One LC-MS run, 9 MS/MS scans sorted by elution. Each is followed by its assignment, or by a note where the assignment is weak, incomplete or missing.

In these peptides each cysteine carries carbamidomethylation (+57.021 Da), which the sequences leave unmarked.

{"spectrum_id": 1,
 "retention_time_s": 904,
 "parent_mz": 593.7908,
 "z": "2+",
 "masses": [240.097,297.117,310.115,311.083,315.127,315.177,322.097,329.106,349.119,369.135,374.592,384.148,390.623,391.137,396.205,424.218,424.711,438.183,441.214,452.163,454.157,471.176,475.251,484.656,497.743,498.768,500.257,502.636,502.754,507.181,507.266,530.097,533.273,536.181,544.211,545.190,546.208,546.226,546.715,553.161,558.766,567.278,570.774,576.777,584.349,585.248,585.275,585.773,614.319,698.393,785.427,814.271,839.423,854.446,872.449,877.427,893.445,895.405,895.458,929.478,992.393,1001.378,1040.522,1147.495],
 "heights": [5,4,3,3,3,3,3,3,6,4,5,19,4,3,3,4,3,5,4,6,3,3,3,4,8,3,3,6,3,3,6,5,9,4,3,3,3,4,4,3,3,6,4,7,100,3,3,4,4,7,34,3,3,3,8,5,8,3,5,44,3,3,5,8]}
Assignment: Q[Deamidated]QGSSNPNVVR
Certainty: fairly confident
Intensity explained: 54% | Species: Caulobacter vibrioides | Measured neutral mass: 1185.567 Da | Residues the ladder does not order: Q1-Q2, P7-R11
Matched peaks:
mz,ion
240.097,b2-H2O
297.117,b3-H2O
315.127,b3
384.148,b4-H2O
471.176,b5-H2O
584.349,y5
585.275,precursor-NH3++
585.773,precursor-NH3++ iso1
698.393,y6
785.427,y7
854.446,y8-H2O
872.449,y8
929.478,y9
1040.522,y10-NH3

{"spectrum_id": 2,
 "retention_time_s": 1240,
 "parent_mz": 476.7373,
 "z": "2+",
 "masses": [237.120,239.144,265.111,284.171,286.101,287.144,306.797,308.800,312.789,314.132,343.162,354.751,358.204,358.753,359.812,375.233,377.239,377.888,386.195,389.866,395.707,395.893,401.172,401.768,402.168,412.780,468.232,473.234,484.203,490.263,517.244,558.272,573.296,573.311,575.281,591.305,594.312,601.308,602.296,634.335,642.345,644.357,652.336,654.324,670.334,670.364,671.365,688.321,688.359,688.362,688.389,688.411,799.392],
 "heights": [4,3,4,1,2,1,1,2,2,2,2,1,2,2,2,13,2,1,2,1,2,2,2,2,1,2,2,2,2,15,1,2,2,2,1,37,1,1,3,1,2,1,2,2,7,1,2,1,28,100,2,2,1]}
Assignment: YTPTDSLR
Certainty: fairly confident
Intensity explained: 63% | Species: Caulobacter vibrioides | Measured neutral mass: 951.460 Da | Peptide ends: one end was not made by the enzyme | Residues the ladder does not order: Y1-T2, S6-R8
Matched peaks:
mz,ion
237.120,a2
314.132,PTD internal
358.204,y3-NH3
375.233,y3
468.232,precursor-NH3++
473.234,y4-NH3
490.263,y4
573.296,y5-H2O
591.305,y5
670.364,y6-H2O
688.362,y6

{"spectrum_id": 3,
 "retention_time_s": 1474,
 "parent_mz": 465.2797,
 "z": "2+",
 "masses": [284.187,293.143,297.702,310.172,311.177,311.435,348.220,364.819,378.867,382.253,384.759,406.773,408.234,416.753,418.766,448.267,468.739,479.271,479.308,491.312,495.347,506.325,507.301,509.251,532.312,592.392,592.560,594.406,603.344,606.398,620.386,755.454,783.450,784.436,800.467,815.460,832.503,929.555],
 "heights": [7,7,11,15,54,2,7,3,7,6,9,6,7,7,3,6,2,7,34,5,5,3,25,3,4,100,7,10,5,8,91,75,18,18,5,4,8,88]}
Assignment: PGRPVIYK
Certainty: confident
Intensity explained: 76% | Species: Caulobacter vibrioides | Measured neutral mass: 928.545 Da | Peptide ends: one end was not made by the enzyme | Residues the ladder does not order: G2-R3
Matched peaks:
mz,ion
310.172,y2
311.177,b3
408.234,b4
416.753,y7++
479.308,a5
507.301,b5
592.392,a6
620.386,b6
755.454,a7
783.450,b7
832.503,y7
929.555,precursor

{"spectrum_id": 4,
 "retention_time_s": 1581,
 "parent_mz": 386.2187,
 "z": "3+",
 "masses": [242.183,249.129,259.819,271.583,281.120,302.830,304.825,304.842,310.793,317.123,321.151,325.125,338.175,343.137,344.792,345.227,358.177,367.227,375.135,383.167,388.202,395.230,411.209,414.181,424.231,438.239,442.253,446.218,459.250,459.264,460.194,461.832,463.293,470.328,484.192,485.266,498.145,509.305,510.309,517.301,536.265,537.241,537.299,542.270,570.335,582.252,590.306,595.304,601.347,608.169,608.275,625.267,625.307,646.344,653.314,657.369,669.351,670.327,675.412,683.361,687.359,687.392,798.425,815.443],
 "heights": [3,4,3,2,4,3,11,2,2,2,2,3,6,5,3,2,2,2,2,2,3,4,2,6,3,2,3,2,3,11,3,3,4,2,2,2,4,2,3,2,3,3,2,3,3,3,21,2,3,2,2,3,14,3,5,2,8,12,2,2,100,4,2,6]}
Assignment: LDLKPMGGAVR
Certainty: confident
Intensity explained: 48% | Species: Caulobacter vibrioides | Measured neutral mass: 1155.634 Da | Peptide ends: one end was not made by the enzyme | Residues the ladder does not order: L1-L3, A9-R11
Matched peaks:
mz,ion
345.227,y3
414.181,PMGGA internal
459.264,y5
590.306,y6
670.327,y7-NH3
687.359,y7
798.425,y8-NH3
815.443,y8

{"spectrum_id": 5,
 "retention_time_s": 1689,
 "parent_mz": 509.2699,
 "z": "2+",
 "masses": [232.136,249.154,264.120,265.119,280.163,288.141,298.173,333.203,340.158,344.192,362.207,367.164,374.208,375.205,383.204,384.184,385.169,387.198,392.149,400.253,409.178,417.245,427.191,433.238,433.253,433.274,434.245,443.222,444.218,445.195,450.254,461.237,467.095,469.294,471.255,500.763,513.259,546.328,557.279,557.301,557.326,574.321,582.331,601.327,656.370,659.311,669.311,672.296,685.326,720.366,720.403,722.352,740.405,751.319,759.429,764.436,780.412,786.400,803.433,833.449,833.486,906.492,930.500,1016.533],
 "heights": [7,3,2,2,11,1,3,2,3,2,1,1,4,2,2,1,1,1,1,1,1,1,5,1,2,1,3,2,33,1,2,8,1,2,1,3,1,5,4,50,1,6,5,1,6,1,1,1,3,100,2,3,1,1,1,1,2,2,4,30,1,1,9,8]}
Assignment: SPIYLPDGR
Certainty: confident
Intensity explained: 74% | Species: Caulobacter vibrioides | Measured neutral mass: 1016.525 Da | Peptide ends: one end was not made by the enzyme | Residues the ladder does not order: P6-D7, G8-R9
Matched peaks:
mz,ion
232.136,y2
280.163,b3-H2O
298.173,b3
374.208,PIY internal
427.191,y4-NH3
443.222,b4-H2O
444.218,y4
461.237,b4
546.328,a5
557.301,y5
574.321,b5
720.366,y6
786.400,b7
833.449,y7
930.500,y8

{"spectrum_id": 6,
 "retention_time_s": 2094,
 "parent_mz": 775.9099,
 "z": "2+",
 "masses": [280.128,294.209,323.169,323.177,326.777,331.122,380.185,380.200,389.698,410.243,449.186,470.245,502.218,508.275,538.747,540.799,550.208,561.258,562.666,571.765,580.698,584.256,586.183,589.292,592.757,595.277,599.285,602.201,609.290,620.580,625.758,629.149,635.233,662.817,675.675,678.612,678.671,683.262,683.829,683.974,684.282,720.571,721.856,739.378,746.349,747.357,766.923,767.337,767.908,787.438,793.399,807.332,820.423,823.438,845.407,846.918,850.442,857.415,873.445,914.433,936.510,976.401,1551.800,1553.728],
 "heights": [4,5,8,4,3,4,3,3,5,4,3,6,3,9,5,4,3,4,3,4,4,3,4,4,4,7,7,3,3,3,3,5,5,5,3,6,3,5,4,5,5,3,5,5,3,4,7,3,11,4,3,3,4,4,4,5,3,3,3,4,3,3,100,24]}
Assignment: QPAAFTGTVGIKPTY
Certainty: tentative
Measured neutral mass: 1549.805 Da
Matched peaks:
mz,ion
280.128,b3-NH3
380.185,y3
508.275,y4
599.285,b6-NH3
766.923,precursor-H2O++
873.445,b9

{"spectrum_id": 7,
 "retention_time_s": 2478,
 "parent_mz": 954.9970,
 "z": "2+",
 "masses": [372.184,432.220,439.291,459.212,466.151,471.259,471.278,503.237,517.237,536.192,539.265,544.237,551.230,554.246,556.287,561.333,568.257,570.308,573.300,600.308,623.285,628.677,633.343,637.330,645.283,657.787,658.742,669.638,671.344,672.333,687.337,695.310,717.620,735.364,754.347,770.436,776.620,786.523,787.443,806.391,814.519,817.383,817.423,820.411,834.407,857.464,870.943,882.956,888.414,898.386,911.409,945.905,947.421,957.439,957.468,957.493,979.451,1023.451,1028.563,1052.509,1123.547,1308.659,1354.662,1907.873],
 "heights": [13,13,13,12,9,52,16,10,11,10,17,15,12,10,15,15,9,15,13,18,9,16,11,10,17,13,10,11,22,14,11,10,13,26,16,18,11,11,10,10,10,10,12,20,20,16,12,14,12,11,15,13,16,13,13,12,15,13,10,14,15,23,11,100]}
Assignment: GIVGGSTTIAFAYAEPQAR
Certainty: fairly confident
Intensity explained: 20% | Species: Caulobacter vibrioides | Measured neutral mass: 1907.979 Da | Peptide ends: one end was not made by the enzyme | Residues the ladder does not order: G1-V3, G4-S6, T7-I9, F11-A12, E15-R19
Matched peaks:
mz,ion
471.259,b6
600.308,y5
671.344,y6
817.383,y7-NH3
820.411,y16++
834.407,y7
857.464,b10
888.414,y8-NH3
1052.509,y9
1123.547,y10

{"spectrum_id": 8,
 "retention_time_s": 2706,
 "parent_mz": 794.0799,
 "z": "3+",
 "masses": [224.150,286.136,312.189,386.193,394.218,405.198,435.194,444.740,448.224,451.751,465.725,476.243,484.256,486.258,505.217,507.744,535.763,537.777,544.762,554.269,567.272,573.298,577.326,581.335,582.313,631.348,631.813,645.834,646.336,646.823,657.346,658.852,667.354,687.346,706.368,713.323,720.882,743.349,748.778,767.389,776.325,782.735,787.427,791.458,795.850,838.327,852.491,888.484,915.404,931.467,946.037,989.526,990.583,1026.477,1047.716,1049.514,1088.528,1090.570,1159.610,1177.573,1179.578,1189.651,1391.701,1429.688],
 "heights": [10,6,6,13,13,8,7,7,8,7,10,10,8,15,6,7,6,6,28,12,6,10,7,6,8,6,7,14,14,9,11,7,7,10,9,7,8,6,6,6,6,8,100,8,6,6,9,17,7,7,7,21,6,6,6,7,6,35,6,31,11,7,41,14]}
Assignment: TPITAFN[Deamidated]TTTGAITTTPTISDVR
Certainty: fairly confident
Intensity explained: 44% | Species: Caulobacter vibrioides | Measured neutral mass: 2379.218 Da | Residues the ladder does not order: T1-I3, T4-F6, N7-T10, G11-A12, P17-I19, S20-R23
Matched peaks:
mz,ion
312.189,b3
394.218,y7++
444.740,y8++
476.243,y4
486.258,y9-H2O++
631.348,b6
657.346,y13-H2O++
787.427,y7
888.484,y8
989.526,y9
1049.514,b10
1088.528,b11-H2O
1090.570,y10
1177.573,b12
1391.701,b14

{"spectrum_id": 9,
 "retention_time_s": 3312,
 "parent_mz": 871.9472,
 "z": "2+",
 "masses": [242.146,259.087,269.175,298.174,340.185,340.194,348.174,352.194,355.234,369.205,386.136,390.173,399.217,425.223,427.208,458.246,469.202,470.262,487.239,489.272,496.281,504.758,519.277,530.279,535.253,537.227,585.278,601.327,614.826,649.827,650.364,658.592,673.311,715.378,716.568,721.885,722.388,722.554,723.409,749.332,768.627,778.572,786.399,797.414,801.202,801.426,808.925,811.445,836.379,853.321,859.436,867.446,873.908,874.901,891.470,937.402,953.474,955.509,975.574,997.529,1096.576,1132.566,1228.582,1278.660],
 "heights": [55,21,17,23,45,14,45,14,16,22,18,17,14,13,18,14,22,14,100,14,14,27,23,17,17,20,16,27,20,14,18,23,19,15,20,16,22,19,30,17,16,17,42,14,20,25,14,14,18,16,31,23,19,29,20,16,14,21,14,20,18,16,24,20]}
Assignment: VTTDLPAWLGNQVSLE
Certainty: tentative
Measured neutral mass: 1741.880 Da
Matched peaks:
mz,ion
348.174,y3
530.279,b5
859.436,y8
997.529,b9
1278.660,b12-H2O

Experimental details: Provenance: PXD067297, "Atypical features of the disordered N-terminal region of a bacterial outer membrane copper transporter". Sample origin: Caulobacter vibrioides NA1000. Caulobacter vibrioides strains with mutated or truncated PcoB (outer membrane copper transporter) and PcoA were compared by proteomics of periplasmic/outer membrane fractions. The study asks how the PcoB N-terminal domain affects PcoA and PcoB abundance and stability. Protease used: trypsin. Data were collected on timsTOF Pro.